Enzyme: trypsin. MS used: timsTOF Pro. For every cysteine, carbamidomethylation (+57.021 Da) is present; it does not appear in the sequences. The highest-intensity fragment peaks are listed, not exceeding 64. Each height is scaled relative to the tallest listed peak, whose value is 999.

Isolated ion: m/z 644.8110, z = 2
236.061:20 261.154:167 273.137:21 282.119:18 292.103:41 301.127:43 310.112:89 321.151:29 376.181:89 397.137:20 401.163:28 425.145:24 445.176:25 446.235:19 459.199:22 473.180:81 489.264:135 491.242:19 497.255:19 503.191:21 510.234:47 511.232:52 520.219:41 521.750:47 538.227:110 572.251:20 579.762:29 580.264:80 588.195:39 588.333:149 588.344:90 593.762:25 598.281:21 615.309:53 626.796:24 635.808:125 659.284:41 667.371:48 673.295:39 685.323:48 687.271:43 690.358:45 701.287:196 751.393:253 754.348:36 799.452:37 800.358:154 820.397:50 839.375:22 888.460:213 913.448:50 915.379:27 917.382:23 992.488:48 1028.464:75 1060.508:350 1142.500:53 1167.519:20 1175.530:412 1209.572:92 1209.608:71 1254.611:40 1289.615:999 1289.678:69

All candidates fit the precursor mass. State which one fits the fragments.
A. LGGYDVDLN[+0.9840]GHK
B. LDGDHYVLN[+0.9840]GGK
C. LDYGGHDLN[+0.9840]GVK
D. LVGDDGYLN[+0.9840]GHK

LDGDHYVLN[+0.9840]GGK, choice B.

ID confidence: 0.99
Peak annotations:
261.154	y3
301.127	int. HY
310.112	int. GDH
376.181	y4
401.163	b4
473.180	int. GDHY
489.264	y5
520.219	b5-H2O
521.750	y10-H2O^2+
538.227	b5
579.762	y11-NH3^2+
588.333	y6
635.808	precursor-H2O^2+
673.295	a6
701.287	b6
751.393	y7
800.358	b7
888.460	y8
913.448	b8
1028.464	b9
1060.508	y10
1142.500	b11
1175.530	y11